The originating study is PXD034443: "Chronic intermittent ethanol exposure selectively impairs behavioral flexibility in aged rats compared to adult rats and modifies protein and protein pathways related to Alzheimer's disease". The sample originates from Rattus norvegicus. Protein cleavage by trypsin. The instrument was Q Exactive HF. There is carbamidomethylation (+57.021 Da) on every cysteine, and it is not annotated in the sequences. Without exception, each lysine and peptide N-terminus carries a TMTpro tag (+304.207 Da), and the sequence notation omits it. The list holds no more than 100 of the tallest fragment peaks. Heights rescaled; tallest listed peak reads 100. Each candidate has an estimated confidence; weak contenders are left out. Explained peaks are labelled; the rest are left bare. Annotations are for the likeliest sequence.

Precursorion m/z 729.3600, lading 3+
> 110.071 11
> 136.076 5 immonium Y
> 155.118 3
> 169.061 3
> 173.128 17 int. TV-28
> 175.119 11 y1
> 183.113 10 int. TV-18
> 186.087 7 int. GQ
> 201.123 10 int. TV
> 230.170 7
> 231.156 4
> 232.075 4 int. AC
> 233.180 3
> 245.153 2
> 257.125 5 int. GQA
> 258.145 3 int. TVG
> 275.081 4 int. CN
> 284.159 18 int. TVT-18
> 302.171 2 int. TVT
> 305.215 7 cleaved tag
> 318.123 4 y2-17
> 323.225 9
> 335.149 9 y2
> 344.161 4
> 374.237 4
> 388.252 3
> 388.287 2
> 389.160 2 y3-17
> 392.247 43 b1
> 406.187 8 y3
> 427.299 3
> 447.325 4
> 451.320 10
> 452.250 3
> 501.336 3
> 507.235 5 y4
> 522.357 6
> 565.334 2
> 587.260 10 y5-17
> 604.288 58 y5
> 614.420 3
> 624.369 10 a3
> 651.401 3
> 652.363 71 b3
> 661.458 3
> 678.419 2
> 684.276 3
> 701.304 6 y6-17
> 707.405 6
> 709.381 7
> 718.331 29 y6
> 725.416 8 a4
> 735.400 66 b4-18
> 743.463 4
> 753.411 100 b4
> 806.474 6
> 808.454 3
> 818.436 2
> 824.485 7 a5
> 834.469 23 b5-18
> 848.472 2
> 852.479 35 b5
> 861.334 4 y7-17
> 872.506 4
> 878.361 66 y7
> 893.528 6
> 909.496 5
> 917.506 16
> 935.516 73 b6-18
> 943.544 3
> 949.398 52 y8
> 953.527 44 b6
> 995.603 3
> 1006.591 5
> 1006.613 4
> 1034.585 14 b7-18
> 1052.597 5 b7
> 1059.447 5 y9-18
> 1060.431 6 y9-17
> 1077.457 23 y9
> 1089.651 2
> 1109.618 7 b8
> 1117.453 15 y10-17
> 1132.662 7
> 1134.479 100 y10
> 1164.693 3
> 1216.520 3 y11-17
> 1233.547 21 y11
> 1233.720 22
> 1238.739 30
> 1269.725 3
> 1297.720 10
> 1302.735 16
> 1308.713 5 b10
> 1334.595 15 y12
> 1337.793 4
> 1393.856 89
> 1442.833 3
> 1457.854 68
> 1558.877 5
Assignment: SPYTVTVGQACNPTACR
Probability correct: 0.99
PTMs: only the fixed ones
Mass error: +0.0 ppm
Bond coverage: 15 of 16
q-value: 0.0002
Protein match: Filamin A (Flna, A0A8I5ZV49)
Observed mass: 2185.058 Da
Order taken from the database: P2-Y3
Likely interfering peptide: M[Oxidation]IIEEAK (2+, m/z 729.43): 451.320 y1 | 522.357 y2 | 565.334 b2 | 651.401 y3 | 678.419 b3 | 893.528 y5 | 1006.613 y6